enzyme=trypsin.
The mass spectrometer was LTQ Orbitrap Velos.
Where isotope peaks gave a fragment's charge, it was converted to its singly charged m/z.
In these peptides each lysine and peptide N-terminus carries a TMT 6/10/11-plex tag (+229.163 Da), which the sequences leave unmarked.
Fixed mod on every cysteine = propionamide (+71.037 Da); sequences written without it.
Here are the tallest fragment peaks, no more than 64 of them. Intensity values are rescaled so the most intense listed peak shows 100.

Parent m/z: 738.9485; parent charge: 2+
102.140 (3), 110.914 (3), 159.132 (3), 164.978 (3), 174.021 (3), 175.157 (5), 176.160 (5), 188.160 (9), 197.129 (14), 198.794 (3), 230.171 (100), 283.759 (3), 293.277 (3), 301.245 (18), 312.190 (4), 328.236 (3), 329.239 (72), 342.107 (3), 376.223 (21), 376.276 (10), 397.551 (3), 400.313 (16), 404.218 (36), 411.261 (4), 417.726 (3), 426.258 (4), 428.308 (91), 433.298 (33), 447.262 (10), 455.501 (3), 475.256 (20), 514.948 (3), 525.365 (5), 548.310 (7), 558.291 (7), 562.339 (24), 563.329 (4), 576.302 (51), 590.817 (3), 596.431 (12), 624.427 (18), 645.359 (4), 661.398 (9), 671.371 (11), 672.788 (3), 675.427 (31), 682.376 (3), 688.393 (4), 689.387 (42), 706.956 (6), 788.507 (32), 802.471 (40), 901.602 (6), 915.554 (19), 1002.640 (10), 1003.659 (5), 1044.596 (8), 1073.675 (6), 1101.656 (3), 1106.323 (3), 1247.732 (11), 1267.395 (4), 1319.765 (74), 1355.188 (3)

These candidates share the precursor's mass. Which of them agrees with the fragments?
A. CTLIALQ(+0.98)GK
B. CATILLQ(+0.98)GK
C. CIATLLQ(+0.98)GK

B - CATILLQ(+0.98)GK. The matched b and y ions number 9 for A, 15 for B and 11 for C.

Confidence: secure
Assignments:
230.171 → intact tag
376.223 → a1
376.276 → y1
404.218 → b1
433.298 → y2
447.262 → a2
475.256 → b2
548.310 → a3
558.291 → b3-H2O
562.339 → y3
576.302 → b3
671.371 → b4-H2O
675.427 → y4
689.387 → b4
788.507 → y5
802.471 → b5
901.602 → y6
915.554 → b6
1002.640 → y7
1044.596 → b7
1073.675 → y8